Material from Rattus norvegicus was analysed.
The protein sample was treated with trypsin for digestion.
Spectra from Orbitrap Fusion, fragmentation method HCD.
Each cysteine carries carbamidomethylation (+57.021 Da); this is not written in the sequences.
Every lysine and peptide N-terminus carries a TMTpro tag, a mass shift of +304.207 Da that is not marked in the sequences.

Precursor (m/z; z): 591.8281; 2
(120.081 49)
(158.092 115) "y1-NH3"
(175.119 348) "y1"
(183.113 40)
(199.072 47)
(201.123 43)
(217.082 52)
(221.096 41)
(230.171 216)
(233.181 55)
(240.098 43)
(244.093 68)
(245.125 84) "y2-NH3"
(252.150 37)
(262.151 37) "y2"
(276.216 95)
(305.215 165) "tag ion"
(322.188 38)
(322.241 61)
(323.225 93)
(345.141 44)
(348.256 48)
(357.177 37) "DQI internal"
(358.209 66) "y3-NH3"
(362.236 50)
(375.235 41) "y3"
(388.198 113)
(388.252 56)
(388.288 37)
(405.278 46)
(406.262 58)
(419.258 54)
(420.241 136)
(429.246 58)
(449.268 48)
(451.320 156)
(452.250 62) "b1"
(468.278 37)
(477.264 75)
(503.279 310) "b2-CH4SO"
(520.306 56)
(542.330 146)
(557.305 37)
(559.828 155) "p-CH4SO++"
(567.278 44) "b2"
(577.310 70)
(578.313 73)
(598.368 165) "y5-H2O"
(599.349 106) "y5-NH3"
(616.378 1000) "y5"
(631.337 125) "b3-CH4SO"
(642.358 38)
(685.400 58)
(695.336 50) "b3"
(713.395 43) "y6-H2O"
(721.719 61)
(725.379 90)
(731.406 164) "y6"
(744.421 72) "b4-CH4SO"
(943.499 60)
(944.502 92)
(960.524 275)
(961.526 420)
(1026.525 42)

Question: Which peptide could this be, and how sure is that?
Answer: M[Oxidation]DQIISR
P(correct): 99%
Other contenders: n/a

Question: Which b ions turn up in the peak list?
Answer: b1, b2 and b3.

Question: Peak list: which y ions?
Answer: y1, y2, y3, y5 and y6.

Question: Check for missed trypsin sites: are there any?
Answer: Zero missed sites.